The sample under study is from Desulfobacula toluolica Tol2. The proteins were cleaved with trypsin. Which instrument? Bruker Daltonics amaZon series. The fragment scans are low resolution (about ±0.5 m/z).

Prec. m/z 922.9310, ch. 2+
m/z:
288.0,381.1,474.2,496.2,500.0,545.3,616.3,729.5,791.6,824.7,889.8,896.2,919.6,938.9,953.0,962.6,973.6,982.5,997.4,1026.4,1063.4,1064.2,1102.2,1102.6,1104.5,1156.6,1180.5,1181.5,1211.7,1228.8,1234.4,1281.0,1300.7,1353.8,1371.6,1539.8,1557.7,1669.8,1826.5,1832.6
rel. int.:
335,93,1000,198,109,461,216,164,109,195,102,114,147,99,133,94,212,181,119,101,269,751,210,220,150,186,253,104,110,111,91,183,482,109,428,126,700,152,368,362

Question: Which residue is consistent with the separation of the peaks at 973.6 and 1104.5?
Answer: A difference of 130.9 is observed; it matches methionine (M), residue mass 131.0.

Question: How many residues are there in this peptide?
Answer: It has 15 residues.

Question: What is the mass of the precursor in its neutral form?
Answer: The neutral mass is 1843.847 Da, from (m/z − 1.00728) × 2.

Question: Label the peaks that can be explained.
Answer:
* 288.0 = y2
* 474.2 = y3
* 545.3 = y4
* 616.3 = y5
* 729.5 = y6
* 973.6 = y8
* 1104.5 = y9
* 1300.7 = b11
* 1371.6 = b12
* 1557.7 = b13
* 1539.8 = b13-H2O

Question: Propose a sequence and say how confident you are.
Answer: SFLTYEMDELAAWLR - 0.99